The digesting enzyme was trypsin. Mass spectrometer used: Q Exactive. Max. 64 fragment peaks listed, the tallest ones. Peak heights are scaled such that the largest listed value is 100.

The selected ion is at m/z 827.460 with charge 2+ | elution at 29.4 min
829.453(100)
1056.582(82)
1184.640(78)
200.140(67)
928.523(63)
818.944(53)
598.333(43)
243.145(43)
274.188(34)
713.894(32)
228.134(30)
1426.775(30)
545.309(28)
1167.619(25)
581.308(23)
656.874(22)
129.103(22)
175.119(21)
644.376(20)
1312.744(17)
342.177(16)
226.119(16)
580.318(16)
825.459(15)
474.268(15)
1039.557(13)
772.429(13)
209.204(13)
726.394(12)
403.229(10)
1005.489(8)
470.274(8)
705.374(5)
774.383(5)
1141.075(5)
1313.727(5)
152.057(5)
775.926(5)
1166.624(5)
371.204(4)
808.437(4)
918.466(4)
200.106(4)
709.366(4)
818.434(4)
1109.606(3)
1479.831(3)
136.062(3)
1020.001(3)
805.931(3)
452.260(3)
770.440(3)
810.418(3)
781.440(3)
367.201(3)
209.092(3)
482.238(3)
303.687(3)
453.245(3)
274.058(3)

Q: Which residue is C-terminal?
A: That is arginine (R).

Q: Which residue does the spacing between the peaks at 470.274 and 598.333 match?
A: Observed 128.059, residue mass 128.059, matched to glutamine (Q).

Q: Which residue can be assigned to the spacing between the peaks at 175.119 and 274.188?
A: Delta = 99.069; match: valine (V) (residue mass 99.068).

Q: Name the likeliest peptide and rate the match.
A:
#1 [+57.0215]-GINKQQVGQVAAEVR (prob. 0.90)

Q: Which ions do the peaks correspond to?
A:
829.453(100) [y8]
1056.582(82) [y10]
1184.640(78) [y11]
200.140(67) [a2]
928.523(63) [y9]
818.944(53) [precursor-NH3++]
598.333(43) [b5]
243.145(43) [int(NK)]
274.188(34) [y2]
713.894(32) [y13++]
228.134(30) [b2]
1426.775(30) [y13]
545.309(28) [y5]
1167.619(25) [y11-NH3]
581.308(23) [b5-NH3]
656.874(22) [y12++]
129.103(22) [unassigned]
175.119(21) [y1]
644.376(20) [y6]
1312.744(17) [y12]
342.177(16) [b3]
226.119(16) [unassigned]
580.318(16) [b5-H2O]
825.459(15) [b7]
474.268(15) [y4]
1039.557(13) [y10-NH3]
772.429(13) [y7]
209.204(13) [unassigned]
726.394(12) [b6]
403.229(10) [y3]
1005.489(8) [unassigned]
470.274(8) [b4]
705.374(5) [y13-NH3++]
774.383(5) [unassigned]
1141.075(5) [unassigned]
1313.727(5) [unassigned]
152.057(5) [unassigned]
775.926(5) [unassigned]
1166.624(5) [y11-H2O]
371.204(4) [int(NKQ)]
808.437(4) [b7-NH3]
918.466(4) [unassigned]
200.106(4) [unassigned]
709.366(4) [b6-NH3]
818.434(4) [unassigned]
1109.606(3) [b10]
1479.831(3) [unassigned]
136.062(3) [unassigned]
1020.001(3) [unassigned]
805.931(3) [unassigned]
452.260(3) [b4-H2O]
770.440(3) [y14++]
810.418(3) [unassigned]
781.440(3) [unassigned]
367.201(3) [unassigned]
209.092(3) [unassigned]
482.238(3) [unassigned]
303.687(3) [unassigned]
453.245(3) [b4-NH3]
274.058(3) [unassigned]

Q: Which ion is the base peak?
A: The ion at m/z 829.453 is y8, corresponding to the last 8 residues (GQVAAEVR), charge 1+.

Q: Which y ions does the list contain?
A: y1, y2, y3, y4, y5, y6, y7, y8, y9, y10, y11, y12, y13 and y14.

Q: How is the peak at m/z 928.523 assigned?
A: Peak m/z 928.523 -> y9: the last 9 residues (VGQVAAEVR), charge 1+.